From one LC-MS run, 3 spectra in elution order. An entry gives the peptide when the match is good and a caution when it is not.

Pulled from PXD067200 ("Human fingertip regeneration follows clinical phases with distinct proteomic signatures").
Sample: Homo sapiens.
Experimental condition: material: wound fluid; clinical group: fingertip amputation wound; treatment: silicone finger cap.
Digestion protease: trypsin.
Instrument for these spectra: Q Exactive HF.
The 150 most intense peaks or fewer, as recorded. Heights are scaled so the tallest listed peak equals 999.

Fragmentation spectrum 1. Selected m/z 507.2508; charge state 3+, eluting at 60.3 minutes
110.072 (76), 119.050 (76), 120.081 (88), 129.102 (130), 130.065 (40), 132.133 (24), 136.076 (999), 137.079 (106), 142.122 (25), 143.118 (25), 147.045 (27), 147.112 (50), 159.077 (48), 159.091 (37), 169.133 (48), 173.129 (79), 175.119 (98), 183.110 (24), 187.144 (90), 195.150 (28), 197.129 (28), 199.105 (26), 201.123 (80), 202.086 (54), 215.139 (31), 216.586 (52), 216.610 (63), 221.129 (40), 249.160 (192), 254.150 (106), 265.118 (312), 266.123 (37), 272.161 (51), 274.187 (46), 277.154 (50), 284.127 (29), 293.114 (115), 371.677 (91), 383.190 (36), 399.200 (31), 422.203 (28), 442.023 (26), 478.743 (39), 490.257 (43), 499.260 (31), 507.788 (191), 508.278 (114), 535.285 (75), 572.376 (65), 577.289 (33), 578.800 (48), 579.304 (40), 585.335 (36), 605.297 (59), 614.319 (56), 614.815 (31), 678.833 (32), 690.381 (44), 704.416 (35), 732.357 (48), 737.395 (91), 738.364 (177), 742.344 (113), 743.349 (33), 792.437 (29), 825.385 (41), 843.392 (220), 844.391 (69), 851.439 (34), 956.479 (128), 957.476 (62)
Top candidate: YEASILTHDS[+27.9949]SIR, toss-up / YEASILTHDSS[+27.9949]IR, toss-up
Annotated peaks (top candidate): 110.072: H immonium; 136.076: Y immonium; 137.079: Y immonium isotope; 159.077: int(AS); 173.129: int(SI-CO); 175.119: y1; 187.144: int(LT-CO); 197.129: int(LT-H2O); 201.123: int(SI); 215.139: int(LT); 254.150: int(ASI-H2O); 265.118: a2; 266.123: a2 isotope; 272.161: int(ASI); 293.114: b2; 371.677: y6(2+); 422.203: y7(2+); 478.743: y8(2+); 490.257: y4; 535.285: y9(2+); 578.800: y10(2+); 579.304: y10(2+) isotope; 605.297: y5; 614.319: y11(2+); 614.815: y11(2+) isotope; 678.833: y12(2+); 742.344: y6; 743.349: y6 isotope; 825.385: y7-H2O; 843.392: y7; 844.391: y7 isotope; 956.479: y8; 957.476: y8 isotope

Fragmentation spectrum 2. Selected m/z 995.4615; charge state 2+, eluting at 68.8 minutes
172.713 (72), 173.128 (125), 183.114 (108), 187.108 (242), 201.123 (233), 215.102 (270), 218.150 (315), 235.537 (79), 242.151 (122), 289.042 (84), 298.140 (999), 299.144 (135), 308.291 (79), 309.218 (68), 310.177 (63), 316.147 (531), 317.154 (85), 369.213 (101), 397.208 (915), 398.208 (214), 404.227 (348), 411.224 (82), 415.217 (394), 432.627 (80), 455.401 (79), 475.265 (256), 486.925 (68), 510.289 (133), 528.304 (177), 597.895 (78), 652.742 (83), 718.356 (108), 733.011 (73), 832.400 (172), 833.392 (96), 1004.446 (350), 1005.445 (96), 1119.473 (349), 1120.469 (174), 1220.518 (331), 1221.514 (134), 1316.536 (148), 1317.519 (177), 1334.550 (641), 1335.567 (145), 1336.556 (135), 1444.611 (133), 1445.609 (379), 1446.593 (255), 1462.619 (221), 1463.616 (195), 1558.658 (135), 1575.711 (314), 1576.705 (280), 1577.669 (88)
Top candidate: DVTVLQNTDGN[+0.9840]NNEAWAK, likely / DVTVLQNTDGNN[+0.9840]NEAWAK, long shot
Annotated peaks (top candidate): 187.108: a2; 201.123: y2-NH3; 215.102: b2; 218.150: y2; 242.151: int(LQ); 298.140: b3-H2O; 299.144: b3-H2O isotope; 316.147: b3; 317.154: b3 isotope; 397.208: b4-H2O; 398.208: b4-H2O isotope; 404.227: y3; 415.217: b4; 475.265: y4; 510.289: b5-H2O; 528.304: b5; 718.356: y6; 832.400: y7; 1004.446: y9; 1005.445: y9 isotope; 1119.473: y10; 1120.469: y10 isotope; 1220.518: y11; 1221.514: y11 isotope; 1316.536: y12-H2O; 1317.519: y12-NH3; 1334.550: y12; 1444.611: y13-H2O; 1445.609: y13-NH3; 1462.619: y13; 1463.616: y13 isotope; 1558.658: y14-NH3; 1575.711: y14; 1576.705: y14 isotope

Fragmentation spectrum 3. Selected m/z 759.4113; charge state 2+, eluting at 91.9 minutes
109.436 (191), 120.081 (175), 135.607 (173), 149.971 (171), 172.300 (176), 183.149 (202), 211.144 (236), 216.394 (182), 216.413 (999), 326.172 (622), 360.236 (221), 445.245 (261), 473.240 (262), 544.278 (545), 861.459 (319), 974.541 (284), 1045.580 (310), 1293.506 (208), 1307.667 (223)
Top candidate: [+26.0157]-LADFALLC[+57.0215]LDGKR, very likely
Annotated peaks: 120.081: F immonium; 183.149: a2; 211.144: b2; 326.172: b3; 360.236: y3; 445.245: a4; 473.240: b4; 544.278: b5; 861.459: y7; 974.541: y8; 1045.580: y9; 1307.667: y11